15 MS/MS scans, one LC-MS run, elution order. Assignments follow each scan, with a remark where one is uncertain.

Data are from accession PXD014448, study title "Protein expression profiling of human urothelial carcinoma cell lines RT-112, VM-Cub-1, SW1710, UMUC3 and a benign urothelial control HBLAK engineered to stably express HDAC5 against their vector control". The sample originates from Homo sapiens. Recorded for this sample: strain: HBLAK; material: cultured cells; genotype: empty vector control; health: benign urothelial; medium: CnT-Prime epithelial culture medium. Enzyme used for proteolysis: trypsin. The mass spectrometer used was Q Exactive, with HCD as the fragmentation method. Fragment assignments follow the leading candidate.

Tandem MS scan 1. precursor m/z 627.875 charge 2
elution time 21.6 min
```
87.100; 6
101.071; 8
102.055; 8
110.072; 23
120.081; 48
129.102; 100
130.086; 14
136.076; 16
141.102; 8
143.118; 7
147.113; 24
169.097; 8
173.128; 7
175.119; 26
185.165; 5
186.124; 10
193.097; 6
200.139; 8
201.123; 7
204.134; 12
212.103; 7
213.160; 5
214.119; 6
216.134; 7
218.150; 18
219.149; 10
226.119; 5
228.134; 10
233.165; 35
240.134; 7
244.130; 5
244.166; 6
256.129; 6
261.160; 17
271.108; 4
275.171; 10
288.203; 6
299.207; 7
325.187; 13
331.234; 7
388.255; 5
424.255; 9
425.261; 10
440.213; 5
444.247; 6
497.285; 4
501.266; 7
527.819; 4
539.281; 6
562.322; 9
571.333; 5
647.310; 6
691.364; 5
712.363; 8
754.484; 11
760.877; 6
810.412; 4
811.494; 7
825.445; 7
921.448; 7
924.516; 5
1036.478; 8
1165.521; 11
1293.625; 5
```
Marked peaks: nothing assigned
Interpretation: unassigned

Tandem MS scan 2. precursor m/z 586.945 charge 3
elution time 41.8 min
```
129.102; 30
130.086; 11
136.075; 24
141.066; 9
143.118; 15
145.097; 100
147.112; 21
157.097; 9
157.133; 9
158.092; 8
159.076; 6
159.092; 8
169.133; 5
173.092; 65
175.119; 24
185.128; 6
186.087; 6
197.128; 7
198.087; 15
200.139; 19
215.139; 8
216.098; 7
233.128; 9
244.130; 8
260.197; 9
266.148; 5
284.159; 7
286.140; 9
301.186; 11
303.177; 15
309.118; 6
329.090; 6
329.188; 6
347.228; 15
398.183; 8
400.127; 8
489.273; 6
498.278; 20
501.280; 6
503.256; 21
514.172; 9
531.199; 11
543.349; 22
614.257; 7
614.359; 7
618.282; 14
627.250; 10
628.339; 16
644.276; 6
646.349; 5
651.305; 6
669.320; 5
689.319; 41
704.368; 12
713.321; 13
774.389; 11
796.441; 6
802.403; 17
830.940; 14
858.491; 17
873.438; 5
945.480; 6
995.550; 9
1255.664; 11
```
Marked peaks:
y1+ +R 175.119
y2+ +Q 303.177
y4+ +AE 503.256
y5+ +D 618.282
y6+ +A 689.319
y7+ +I 802.403
y8+ +A 873.438
b1+ +[Carbamidomethyl]-Q 186.087
b4+ +C[Carbamidomethyl]AN 531.199
b5+ +L 644.276
b2-NH3+ 329.090
b3-NH3+ 400.127
b4-NH3+ 514.172
b5-NH3+ 627.250
a1+ 158.092
Interpretation: [Carbamidomethyl]-QC[Carbamidomethyl]ANLQNAIADAEQR
Certainty: 80%

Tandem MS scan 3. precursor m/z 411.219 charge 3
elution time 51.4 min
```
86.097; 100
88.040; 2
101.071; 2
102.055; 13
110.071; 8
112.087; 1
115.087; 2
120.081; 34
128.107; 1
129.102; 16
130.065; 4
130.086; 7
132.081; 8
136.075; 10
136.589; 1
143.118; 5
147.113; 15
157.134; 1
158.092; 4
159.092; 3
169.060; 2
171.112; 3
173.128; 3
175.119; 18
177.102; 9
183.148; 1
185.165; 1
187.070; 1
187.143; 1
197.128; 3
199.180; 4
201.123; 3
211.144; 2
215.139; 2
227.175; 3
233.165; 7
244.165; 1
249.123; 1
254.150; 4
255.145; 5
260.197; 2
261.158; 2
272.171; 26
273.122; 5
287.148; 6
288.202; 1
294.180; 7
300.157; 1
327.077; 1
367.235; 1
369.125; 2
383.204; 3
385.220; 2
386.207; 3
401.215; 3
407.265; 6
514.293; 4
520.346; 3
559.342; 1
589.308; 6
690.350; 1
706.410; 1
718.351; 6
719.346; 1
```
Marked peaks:
y1+ +R 175.119
y2+ +P 272.171
y2++ 136.589
y3+ +E 401.215
y4+ +L 514.293
b4+ 589.308
b5+ +E 718.351
y1-NH3+ 158.092
y2-NH3+ 255.145
y3-H2O+ 383.204
a1+ 177.102
int. RID 385.220
L/I immonium 86.097
D immonium 88.040
E immonium 102.055
R-NH3 immonium 112.087
F immonium 120.081
Interpretation: [Carbamidomethyl]-FRIDELEPR
Certainty: 35%
Lower-ranked matches: FRID[Carbamidomethyl]ELEPR, probability 10%
Positional isomers that this scan does not fully resolve.

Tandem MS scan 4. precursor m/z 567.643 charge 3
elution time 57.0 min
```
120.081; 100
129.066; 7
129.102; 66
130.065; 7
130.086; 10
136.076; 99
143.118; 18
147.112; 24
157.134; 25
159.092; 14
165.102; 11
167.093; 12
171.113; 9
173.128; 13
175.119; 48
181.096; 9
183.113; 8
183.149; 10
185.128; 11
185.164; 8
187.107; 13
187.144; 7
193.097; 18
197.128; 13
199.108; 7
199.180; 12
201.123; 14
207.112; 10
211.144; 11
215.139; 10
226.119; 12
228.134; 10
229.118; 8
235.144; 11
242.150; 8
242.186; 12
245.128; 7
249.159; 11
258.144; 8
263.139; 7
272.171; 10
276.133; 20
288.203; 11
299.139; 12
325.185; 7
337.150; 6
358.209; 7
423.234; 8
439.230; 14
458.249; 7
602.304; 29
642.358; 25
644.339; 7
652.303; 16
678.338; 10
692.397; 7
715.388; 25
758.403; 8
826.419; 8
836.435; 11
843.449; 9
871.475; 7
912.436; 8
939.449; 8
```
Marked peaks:
y1+ +R 175.119
y2+ +L 288.203
y5+ +PQE 642.358
y6+ +H[Carbamidomethyl] 836.435
b2+ +AL 185.128
a2+ 157.134
Y immonium 136.076
Interpretation: ALYYLQIH[Carbamidomethyl]PQELR
Certainty: 25%
Lower-ranked matches: [Carbamidomethyl]-ALYYLQIHPQELR, probability 10%
Positional isomers that this scan does not fully resolve.

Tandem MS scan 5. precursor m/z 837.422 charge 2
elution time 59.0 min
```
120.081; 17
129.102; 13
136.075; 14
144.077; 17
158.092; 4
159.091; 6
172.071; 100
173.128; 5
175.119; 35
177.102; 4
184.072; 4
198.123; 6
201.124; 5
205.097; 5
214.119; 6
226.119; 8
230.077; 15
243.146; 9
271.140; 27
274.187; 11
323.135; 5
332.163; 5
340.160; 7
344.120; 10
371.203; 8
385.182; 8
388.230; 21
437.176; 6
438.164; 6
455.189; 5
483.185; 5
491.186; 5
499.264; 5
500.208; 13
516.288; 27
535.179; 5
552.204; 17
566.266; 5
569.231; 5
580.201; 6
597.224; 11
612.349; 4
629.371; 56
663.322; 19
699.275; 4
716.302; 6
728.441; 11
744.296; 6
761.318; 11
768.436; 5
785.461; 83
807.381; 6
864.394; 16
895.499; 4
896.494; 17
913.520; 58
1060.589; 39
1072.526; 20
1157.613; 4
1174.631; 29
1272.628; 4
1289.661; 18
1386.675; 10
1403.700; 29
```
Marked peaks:
y1+ +R 175.119
y2+ +V 274.187
y3+ +N 388.230
y4+ +Q 516.288
y5+ +L 629.371
y6+ +V 728.441
y7+ +G 785.461
y8+ +Q 913.520
y9+ +F 1060.589
y10+ +N 1174.631
y11+ +D 1289.661
y12+ +N 1403.700
b2+ +[Carbamidomethyl]-GG 172.071
b3+ +V 271.140
b4+ +N 385.182
b5+ +D 500.208
b7+ +NF 761.318
y1-NH3+ 158.092
y3-NH3+ 371.203
y4-NH3+ 499.264
y5-NH3+ 612.349
y7-NH3+ 768.436
y8-NH3+ 896.494
y10-NH3+ 1157.613
y11-NH3+ 1272.628
y12-NH3+ 1386.675
b5-NH3+ 483.185
b6-NH3+ 597.224
b7-NH3+ 744.296
a2+ 144.077
a3+ 243.146
int. VN 214.119
int. ND 230.077
int. NDN 344.120
int. NDNF 491.186
F immonium 120.081
Interpretation: [Carbamidomethyl]-GGVNDNFQGVLQNVR
Certainty: 70%

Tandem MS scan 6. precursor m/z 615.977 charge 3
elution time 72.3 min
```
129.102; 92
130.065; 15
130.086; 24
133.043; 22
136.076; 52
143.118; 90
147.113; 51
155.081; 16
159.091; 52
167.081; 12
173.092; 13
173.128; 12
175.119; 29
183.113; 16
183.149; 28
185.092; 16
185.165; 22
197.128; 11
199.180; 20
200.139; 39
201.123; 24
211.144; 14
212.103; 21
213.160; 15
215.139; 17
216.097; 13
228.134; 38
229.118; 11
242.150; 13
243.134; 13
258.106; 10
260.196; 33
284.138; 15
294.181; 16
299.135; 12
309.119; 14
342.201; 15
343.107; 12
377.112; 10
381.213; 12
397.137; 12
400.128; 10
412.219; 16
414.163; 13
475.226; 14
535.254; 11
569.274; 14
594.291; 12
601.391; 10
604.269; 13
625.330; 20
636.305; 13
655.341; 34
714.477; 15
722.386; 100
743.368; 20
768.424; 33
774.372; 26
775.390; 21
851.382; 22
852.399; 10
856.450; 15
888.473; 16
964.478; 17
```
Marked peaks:
y1+ +K 147.113
y2+ +F 294.181
y3+ +S 381.213
y5+ +PF 625.330
y6+ +P 722.386
y1-H2O+ 129.102
y1-NH3+ 130.086
a1+ 143.118
int. PNS 299.135
int. PNSD 414.163
W immonium 159.091
Interpretation: [Carbamidomethyl]-LKEPWPNSDPPFSFK
Certainty: 35%

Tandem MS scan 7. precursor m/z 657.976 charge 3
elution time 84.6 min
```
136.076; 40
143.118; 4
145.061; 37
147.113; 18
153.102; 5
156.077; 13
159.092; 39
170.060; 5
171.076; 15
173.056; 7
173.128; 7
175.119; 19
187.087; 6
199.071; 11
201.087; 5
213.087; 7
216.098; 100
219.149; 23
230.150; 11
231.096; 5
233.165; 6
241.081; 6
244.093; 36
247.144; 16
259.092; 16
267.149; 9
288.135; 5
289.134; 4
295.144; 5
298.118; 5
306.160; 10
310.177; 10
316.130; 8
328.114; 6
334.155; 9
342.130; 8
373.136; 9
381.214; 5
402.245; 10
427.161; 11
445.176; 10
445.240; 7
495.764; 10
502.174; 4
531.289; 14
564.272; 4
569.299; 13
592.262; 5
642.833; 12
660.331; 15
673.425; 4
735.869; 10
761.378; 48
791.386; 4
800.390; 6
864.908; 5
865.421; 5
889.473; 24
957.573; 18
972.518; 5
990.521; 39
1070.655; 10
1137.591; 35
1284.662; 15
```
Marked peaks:
y1+ +R 175.119
y3+ +LN 402.245
y4+ +E 531.289
y5+ +E 660.331
y6+ +T 761.378
y7+ +K 889.473
y7++ 445.240
y8+ +T 990.521
y8++ 495.764
y9+ +F 1137.591
y9++ 569.299
y10+ +F 1284.662
y10++ 642.833
y11++ +W 735.869
y12++ +E 800.390
y13++ +E 864.908
b1+ +[Carbamidomethyl]-D 173.056
b2+ +A 244.093
b3+ +E 373.136
b4+ +E 502.174
y8-H2O+ 972.518
y12-H2O++ 791.386
a1+ 145.061
a2+ 216.098
int. AE 201.087
int. TE-H2O 213.087
int. TK 230.150
int. TE 231.096
int. EE-H2O 241.081
int. EE 259.092
int. FF-CO 267.149
int. EW-CO 288.135
int. FF 295.144
int. EW-H2O 298.118
int. WF-CO 306.160
int. EW 316.130
int. WF 334.155
W immonium 159.092
Interpretation: [Carbamidomethyl]-DAEEWFFTKTEELNR
Certainty: 90%
From protein: Keratin, type I cytoskeletal 14 (KRT14, P02533) | Protein positions: 301-315

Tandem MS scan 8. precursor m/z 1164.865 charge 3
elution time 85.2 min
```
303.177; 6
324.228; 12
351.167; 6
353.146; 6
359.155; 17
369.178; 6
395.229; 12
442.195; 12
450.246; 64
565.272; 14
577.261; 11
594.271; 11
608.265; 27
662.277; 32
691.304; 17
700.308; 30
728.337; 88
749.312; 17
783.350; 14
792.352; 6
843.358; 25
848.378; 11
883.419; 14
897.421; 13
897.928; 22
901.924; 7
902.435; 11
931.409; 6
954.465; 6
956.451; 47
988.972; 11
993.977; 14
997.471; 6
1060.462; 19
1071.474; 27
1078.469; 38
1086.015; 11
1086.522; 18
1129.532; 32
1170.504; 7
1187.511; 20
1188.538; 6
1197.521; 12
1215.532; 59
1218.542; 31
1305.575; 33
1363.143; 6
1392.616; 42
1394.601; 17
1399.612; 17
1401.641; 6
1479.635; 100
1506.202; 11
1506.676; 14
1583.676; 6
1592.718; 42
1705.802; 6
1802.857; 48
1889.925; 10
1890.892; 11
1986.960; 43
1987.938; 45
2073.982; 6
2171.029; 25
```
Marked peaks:
y2+ +QR 303.177
y14++ 897.928
y15++ +I 954.465
b10+ 1129.532
b14+ 1583.676
b14++ 792.352
y11-H2O++ 728.337
y15-H2O+ 1889.925
y15-NH3+ 1890.892
y23-H2O++ 1401.641
b14-H2O++ 783.350
Interpretation: IEAEVEVVEMHDSDISAYTYERTLM[Oxidation]MEQR at M+2
Certainty: 15%
Lower-ranked matches: IEAEVEVVEMHDSDISAYTYERTLMM[Oxidation]EQR at M+2, probability 15%; LPDAHSDYARYSGSYNDYLRAAQMHSGYQR, probability 10%

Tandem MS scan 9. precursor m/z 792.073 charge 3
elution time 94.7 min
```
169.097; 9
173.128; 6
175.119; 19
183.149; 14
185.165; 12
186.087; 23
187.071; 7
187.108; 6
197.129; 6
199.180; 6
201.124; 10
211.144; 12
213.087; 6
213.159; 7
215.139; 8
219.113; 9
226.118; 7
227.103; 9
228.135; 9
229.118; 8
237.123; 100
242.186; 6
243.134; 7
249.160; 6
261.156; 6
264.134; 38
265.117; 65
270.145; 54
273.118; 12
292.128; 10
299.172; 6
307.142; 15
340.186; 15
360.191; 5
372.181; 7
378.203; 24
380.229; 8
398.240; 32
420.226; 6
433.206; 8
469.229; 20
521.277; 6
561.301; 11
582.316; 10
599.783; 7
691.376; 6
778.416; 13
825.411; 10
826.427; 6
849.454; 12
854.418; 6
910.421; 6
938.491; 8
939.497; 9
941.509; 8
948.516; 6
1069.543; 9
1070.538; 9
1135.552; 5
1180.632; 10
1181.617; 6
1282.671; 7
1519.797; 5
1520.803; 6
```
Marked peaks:
y2+ +C[Carbamidomethyl]K 307.142
y3+ +L 420.226
y4+ +T 521.277
y6+ +GL 691.376
y7+ +S 778.416
y8+ +A 849.454
y9+ +V 948.516
b2+ +[Carbamidomethyl]-AY 292.128
b9++ 599.783
y15-H2O++ 826.427
a2+ 264.134
Interpretation: [Carbamidomethyl]-AYWQVHLDQVEVASGLTLC[Carbamidomethyl]K
Certainty: 40%

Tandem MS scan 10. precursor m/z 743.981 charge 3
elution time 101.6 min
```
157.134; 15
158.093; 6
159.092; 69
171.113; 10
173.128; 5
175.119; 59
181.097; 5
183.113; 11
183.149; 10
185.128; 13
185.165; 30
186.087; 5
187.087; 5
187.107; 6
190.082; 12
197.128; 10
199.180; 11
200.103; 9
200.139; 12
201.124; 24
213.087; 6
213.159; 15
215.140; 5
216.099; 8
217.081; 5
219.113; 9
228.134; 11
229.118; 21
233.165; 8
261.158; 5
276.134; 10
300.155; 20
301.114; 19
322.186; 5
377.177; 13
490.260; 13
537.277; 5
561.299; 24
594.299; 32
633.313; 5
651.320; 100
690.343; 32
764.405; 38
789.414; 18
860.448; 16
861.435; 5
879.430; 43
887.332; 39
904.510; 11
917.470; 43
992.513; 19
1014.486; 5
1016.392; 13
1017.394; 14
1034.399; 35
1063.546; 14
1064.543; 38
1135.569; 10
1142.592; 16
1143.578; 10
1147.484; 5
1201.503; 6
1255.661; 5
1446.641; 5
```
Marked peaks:
y1+ +R 175.119
y3+ +SD 377.177
y4+ +I 490.260
y5+ +A 561.299
y6+ +E 690.343
y7+ +V 789.414
y8+ +A 860.448
y9+ +G 917.470
y10+ +F 1064.543
y11+ +A 1135.569
b2+ +[Carbamidomethyl]-DQ 301.114
y1-NH3+ 158.093
int. GAV 228.134
int. AFG 276.134
int. AVE 300.155
W immonium 159.092
Interpretation: [Carbamidomethyl]-DQGSC[Carbamidomethyl]GSC[Carbamidomethyl]WAFGAVEAISDR
Certainty: 65%

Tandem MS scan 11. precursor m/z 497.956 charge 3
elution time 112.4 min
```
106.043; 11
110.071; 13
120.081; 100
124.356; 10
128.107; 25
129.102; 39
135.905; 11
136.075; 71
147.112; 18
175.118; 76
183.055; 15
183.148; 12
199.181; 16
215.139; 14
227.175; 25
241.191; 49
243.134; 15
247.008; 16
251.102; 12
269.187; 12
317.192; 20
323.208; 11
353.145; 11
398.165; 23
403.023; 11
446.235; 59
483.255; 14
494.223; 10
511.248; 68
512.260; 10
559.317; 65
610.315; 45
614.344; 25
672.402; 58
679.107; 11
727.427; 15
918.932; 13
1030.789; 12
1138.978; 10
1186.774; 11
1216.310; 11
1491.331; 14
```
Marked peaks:
y1+ +R 175.118
y3+ +AA 317.192
y4+ +E 446.235
y5+ +I 559.317
y6+ +L 672.402
b3+ +[Carbamidomethyl]-DPQ 398.165
b4+ +L 511.248
b5+ +V 610.315
b4-NH3+ 494.223
a4+ 483.255
Interpretation: [Carbamidomethyl]-DPQLVPILIEAAR
Certainty: 70%

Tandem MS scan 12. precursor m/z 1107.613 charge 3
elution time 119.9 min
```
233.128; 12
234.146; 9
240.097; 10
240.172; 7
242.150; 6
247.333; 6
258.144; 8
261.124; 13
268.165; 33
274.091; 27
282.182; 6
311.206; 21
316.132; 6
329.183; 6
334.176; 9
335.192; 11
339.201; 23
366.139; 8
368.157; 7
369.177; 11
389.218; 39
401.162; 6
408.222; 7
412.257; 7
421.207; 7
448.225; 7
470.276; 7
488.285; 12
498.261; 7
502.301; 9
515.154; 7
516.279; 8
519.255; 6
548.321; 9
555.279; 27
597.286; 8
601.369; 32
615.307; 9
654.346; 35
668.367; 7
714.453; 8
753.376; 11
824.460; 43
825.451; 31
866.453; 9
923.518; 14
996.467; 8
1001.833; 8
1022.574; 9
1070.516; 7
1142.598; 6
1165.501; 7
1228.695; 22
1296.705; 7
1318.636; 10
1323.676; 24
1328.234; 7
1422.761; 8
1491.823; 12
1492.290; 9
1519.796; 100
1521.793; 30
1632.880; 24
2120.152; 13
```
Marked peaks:
y2+ +SK 234.146
y3+ +T 335.192
y4+ +Y 498.261
y5+ +G 555.279
y6+ +V 654.346
y8+ +GI 824.460
y9+ +V 923.518
y10+ +V 1022.574
y13+ +GDE 1323.676
y14+ +V 1422.761
y15+ +P 1519.796
y16+ +L 1632.880
y20+ 2120.152
b3+ +GPL 268.165
b4+ +A 339.201
b5-H2O+ 408.222
a3+ 240.172
a4+ 311.206
int. PY-CO 233.128
int. QI 242.150
int. ISG 258.144
int. PY 261.124
int. PLA 282.182
int. SQI 329.183
int. GLY 334.176
int. PVGD 369.177
int. PYK 389.218
int. SGLY 421.207
int. PYKV 488.285
int. LPYK 502.301
int. PVGDEV 597.286
int. PYKVL 601.369
Interpretation: GPLASQISGLYLPYKVLPVGDEVVGIVGYTSK at M+1
Certainty: 80%
Lower-ranked matches: GPLASQ[Deamidated]ISGLYLPYKVLPVGDEVVGIVGYTSK, probability 10%
Either deamidation, or the instrument picked a heavier isotope.
From protein: 5'-nucleotidase (NT5E, P21589) | Protein positions: 148-179

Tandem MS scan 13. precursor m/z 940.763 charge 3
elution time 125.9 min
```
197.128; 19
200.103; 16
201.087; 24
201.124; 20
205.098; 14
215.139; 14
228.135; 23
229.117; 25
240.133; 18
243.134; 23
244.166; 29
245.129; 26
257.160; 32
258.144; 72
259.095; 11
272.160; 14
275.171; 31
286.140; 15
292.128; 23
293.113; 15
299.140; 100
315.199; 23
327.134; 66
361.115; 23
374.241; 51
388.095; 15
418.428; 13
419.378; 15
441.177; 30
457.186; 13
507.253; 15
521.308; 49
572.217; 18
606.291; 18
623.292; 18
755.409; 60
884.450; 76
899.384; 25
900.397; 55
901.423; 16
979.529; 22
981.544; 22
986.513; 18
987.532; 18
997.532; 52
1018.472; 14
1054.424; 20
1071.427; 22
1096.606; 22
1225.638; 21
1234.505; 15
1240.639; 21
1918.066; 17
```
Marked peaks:
y2+ +QK 275.171
y3+ +V 374.241
y4+ +F 521.308
y6+ +SF 755.409
y7+ +E 884.450
y8+ +L 997.532
y9+ +V 1096.606
y10+ +E 1225.638
b2+ +YY 327.134
b3+ +N 441.177
b10+ 1234.505
y2-H2O+ 257.160
y2-NH3+ 258.144
y8-H2O+ 979.529
b9-NH3+ 1054.424
a2+ 299.140
int. AE 201.087
int. EV-CO 201.124
int. LE-CO 215.139
int. VQ 228.135
int. EV 229.117
int. LE 243.134
int. PF 245.129
int. YQ 292.128
int. C[Carbamidomethyl]AE 361.115
Interpretation: YYNPSDSPFYQC[Carbamidomethyl]AEVLESFFVQK at M+2
Certainty: 95%
From protein: Nucleosome-remodeling factor subunit BPTF (BPTF, Q12830) | Protein positions: 3005-3027

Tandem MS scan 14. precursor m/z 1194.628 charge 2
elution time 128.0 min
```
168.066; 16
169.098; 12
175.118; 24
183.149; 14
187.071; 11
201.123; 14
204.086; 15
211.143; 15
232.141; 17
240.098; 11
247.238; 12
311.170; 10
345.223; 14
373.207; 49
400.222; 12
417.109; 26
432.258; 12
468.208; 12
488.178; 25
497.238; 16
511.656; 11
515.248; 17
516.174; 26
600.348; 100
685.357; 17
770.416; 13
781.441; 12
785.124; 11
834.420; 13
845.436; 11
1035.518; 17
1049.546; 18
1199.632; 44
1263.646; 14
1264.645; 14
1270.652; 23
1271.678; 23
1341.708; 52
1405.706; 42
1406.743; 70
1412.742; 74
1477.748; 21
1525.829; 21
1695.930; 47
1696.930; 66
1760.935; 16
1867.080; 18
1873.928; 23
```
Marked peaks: nothing assigned
Interpretation: unassigned

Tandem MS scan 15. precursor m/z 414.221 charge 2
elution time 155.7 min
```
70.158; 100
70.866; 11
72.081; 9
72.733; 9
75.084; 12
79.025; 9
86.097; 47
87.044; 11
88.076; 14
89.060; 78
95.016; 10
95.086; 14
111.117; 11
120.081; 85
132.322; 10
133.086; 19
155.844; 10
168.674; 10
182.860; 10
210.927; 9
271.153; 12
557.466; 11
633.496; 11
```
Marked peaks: nothing assigned
Interpretation: no confident match